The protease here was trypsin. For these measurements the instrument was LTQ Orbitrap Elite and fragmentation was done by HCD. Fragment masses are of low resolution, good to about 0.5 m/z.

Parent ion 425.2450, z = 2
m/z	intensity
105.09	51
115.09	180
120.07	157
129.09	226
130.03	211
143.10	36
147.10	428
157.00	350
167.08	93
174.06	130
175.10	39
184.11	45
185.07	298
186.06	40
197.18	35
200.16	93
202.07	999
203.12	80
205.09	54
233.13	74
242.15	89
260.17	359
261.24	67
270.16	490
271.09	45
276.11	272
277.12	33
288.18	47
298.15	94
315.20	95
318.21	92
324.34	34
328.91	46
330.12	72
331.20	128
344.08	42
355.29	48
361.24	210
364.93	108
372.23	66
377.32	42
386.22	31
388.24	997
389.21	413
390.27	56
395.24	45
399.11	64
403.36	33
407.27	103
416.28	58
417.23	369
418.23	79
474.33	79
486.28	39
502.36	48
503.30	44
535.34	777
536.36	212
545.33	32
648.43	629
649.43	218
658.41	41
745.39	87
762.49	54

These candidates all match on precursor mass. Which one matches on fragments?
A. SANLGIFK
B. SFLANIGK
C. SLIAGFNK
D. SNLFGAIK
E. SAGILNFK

(D)
Matched b and y ions: 5 for A, 3 for B, 6 for C, 10 for D and 4 for E.

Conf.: almost certain, 99%
Fragment ions: 120.07 -> Imm-F; 129.09 -> y1-H2O; 147.10 -> y1; 174.06 -> a2; 184.11 -> b2-H2O; 185.07 -> b2-NH3; 202.07 -> b2; 242.15 -> y2-H2O; 260.17 -> y2; 298.15 -> b3-NH3; 315.20 -> b3; 331.20 -> y3; 388.24 -> y4; 416.28 -> p-H2O^2+; 535.34 -> y5; 536.36 -> y5 iso1; 648.43 -> y6; 649.43 -> y6 iso1; 745.39 -> y7-NH3; 762.49 -> y7